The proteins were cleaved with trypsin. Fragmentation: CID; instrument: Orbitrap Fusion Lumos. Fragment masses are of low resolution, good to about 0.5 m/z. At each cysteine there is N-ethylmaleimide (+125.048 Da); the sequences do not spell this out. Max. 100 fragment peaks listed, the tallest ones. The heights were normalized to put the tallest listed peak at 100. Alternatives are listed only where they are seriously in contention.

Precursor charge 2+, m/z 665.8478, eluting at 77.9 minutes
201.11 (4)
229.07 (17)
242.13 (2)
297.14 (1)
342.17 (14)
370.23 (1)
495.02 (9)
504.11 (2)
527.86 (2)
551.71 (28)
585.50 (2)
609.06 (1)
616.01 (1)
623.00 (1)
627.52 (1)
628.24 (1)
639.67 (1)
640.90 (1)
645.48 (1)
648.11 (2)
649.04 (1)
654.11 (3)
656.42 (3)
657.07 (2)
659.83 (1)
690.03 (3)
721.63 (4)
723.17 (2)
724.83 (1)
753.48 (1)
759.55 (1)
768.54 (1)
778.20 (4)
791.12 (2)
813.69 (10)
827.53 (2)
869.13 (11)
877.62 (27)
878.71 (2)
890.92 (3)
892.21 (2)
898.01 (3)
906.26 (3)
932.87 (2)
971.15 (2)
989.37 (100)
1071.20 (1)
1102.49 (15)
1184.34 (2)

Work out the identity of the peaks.
a2 at 201.11, b2 at 229.07, y2-18 at 242.13, b3 at 342.17, y8^2 at 495.02, y9^2 at 551.71, y7 at 892.21, y8 at 989.37, y9 at 1102.49

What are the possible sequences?
VEIPTTWDELK
How sure: confident

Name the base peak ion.
m/z 989.37 is labelled y8, which refers to the last 8 residues (PTTWDELK), charge 1+.

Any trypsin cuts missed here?
The peptide contains none.

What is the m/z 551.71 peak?
m/z 551.71 is identified as y9^2, representing the last 9 residues (IPTTWDELK), charge 2+.

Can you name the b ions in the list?
b2 and b3.